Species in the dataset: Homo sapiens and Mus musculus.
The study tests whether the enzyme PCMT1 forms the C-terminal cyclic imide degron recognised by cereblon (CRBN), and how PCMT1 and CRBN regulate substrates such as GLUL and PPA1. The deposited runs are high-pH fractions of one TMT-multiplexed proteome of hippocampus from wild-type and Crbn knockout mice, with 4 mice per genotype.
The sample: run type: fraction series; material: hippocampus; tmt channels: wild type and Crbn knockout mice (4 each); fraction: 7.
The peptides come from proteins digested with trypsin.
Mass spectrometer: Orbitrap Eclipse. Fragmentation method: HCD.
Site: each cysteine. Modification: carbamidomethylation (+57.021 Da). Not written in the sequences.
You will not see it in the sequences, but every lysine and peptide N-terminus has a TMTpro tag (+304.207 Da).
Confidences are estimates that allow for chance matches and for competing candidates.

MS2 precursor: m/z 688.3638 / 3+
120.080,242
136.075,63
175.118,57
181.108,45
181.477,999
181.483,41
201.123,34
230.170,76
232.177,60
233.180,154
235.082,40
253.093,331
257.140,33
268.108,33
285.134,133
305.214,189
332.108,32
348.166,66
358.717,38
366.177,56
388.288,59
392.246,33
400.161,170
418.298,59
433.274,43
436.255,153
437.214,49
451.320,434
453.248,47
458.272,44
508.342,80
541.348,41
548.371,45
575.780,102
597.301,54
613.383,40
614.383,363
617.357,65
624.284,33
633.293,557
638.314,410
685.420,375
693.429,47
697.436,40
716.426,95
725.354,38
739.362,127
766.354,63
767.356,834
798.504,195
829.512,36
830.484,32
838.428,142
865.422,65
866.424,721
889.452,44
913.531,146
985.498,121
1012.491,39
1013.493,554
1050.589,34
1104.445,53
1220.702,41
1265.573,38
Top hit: MSDEVFHDIAYK
ID confidence: almost certain
Modifications: only the fixed ones | Monoisotopic mass: 2062.0691 Da | Mass error: +0.2 ppm | Intensity explained: 70% | Neutral mass: 2062.070 Da | Specificity: one end was not made by the enzyme
Ions assigned:
120.080 imm F
136.075 imm Y
253.093 internal HD
257.140 internal FH-CO
285.134 internal FH
305.214 tag ion
332.108 internal SDE
366.177 internal HDI
400.161 internal FHD
436.255 b1
437.214 internal HDIA
451.320 y1
575.780 b7++
614.383 y2
624.284 b8-H2O++
633.293 b8++
638.314 b3
685.420 y3
725.354 b10++
739.362 a4
767.356 b4
798.504 y4
838.428 a5
866.424 b5
913.531 y5
985.498 a6
1013.493 b6
1050.589 y6
1265.573 b8